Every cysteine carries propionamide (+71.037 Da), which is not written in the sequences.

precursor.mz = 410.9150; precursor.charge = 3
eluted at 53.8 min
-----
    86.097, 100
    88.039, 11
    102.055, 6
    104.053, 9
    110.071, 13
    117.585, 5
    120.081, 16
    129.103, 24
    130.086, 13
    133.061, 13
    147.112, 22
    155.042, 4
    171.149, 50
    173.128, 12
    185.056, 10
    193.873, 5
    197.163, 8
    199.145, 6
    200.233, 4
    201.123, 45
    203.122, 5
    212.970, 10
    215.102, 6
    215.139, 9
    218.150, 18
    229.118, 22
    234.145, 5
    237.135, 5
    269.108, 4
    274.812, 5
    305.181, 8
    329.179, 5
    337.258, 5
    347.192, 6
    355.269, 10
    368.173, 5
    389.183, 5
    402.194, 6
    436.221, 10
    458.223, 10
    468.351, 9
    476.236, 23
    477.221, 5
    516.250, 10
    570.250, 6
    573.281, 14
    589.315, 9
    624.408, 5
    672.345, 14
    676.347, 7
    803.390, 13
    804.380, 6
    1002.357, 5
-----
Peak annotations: 147.112 = y1 +K, 218.150 = y2 +A, 347.192 = y3 +E, 476.236 = y4 +E, 589.315 = y5 +L, 676.347 = y6 +S, 355.269 = b3 +KLL, 468.351 = b4 +L, 129.103 = y1-H2O, 130.086 = y1-NH3, 201.123 = y2-NH3, 329.179 = y3-H2O, 458.223 = y4-H2O, 337.258 = b3-H2O, 624.408 = b6-H2O, 86.097 = imm. L/I, 102.055 = imm. E
Ranked matches: {"KLLLSSLEEAK": "99%"}
Elemental formula: C55H99N13O18
Share of listed intensity explained: 48%
Bonds covered: 8 of 10
Observed mass: 1229.723 Da
Probable second peptide in the scan: VVDLMVHMASK [z=3] - 199.145 = b2, 234.145 = y2, 305.181 = y3, 436.221 = y4, 573.281 = y5, 672.345 = y6, 803.390 = y7

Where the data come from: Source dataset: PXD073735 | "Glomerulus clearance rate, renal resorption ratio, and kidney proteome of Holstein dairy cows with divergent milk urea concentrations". The biological source of the sample is Bos taurus. Sample details: strain: German Holstein; material: kidney cortex and medulla; medium: total mixed ration, 15% crude protein. Digested with trypsin. Recorded on Q Exactive HF.